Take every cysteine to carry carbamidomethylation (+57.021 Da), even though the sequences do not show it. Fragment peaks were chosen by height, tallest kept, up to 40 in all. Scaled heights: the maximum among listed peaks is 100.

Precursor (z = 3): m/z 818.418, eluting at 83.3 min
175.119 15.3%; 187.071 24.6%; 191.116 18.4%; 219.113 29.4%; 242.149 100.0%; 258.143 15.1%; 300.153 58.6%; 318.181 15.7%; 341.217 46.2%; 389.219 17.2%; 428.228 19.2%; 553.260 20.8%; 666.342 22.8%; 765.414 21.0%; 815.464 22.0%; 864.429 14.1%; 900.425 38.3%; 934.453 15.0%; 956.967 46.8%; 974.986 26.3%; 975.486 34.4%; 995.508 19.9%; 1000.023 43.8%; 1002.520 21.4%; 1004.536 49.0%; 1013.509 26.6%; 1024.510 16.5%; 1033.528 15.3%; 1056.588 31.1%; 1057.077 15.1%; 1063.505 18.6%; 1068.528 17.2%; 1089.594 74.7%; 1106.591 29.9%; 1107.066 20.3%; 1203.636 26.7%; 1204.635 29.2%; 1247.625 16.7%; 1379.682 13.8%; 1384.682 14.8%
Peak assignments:
y1	175.119
y9	1063.505
y12	1379.682
y16(2+)	900.425
y17(2+)	956.967
y18(2+)	1013.509
b3	242.149
b4	428.228
int(LGE)	300.153
Sequences that fit: {"GALWILGEYATSKEDIETVMAR": "90%"}
Mods: none; Formula: C109H173N27O35S; Intensity explained: 30%; Bonds covered: 7 of 21; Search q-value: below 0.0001; Protein match: Coatomer subunit beta (100114081, A0A7M7GBU4); Organism: Nasonia vitripennis

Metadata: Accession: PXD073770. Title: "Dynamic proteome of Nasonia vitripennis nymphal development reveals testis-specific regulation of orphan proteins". The sample was prepared from Nasonia vitripennis. Peptides were produced with trypsin as the protease. Analysis was carried out on Q Exactive HF.